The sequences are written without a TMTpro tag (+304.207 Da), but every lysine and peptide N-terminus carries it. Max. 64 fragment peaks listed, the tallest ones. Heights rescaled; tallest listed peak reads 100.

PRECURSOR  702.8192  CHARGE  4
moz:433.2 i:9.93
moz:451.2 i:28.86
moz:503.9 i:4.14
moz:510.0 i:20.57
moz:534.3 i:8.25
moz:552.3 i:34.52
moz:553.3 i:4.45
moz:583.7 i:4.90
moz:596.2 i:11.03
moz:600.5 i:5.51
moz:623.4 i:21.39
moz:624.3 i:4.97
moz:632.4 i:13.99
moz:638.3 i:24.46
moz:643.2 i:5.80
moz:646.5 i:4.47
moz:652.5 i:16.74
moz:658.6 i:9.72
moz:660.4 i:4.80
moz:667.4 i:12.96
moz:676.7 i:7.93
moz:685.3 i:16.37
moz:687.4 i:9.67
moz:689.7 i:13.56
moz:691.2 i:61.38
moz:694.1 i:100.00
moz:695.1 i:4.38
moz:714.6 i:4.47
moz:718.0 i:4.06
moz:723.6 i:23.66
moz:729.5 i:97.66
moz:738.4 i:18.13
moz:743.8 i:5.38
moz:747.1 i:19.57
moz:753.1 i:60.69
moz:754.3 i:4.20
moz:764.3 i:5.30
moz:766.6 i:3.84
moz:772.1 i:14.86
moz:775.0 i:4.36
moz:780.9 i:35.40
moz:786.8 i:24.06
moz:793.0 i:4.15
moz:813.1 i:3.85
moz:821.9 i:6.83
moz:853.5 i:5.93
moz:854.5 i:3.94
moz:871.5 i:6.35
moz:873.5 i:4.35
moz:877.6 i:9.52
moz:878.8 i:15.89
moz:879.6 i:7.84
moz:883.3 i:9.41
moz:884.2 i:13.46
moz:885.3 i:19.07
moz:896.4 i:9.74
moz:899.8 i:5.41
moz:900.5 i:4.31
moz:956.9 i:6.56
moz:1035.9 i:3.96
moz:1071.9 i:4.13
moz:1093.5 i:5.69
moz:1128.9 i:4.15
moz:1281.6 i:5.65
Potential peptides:
1) QYANDNGVDGEWTYDDATK with a calcium ion in place of two protons (+37.947 Da); the site is not settled (good, 90%)
From protein: Immunoglobulin G-binding protein G (spg, P06654); Taxon: Streptococcus sp.; Precursor neutral mass: 2807.248 Da
Matched peaks: 433.2 is b1 | 451.2 is y1 | 534.3 is y2-H2O or b7++ | 552.3 is y2 | 553.3 is y2 isotope | 596.2 is b2 | 623.4 is y3 | 624.3 is y3 isotope | 632.4 is b9-H2O++ | 652.5 is y8++ | 667.4 is b3 | 738.4 is y4 | 753.1 is b11++ | 821.9 is y11++ | 853.5 is y5 | 854.5 is y5 isotope | 871.5 is y12++ | 896.4 is b5 | 899.8 is y13++ | 956.9 is y14++ | 1035.9 is b15++ | 1093.5 is b16++ | 1128.9 is b17++ | 1281.6 is b9

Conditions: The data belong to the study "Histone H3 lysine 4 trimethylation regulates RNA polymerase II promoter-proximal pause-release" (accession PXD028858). This one is from Mus musculus. Conditions of this sample: strain: E14 embryonic stem cells, DPY30-mAID; material: cells; extract: immunoprecipitate; mixed conditions: vehicle (DMSO) 0 h and auxin 8 h; anti-RNA polymerase II and IgG control pull-downs. Enzymatic digestion was performed using trypsin. Instrument used: Orbitrap Fusion Lumos. Fragmentation used: CID. The fragment scans are low resolution (about ±0.5 m/z).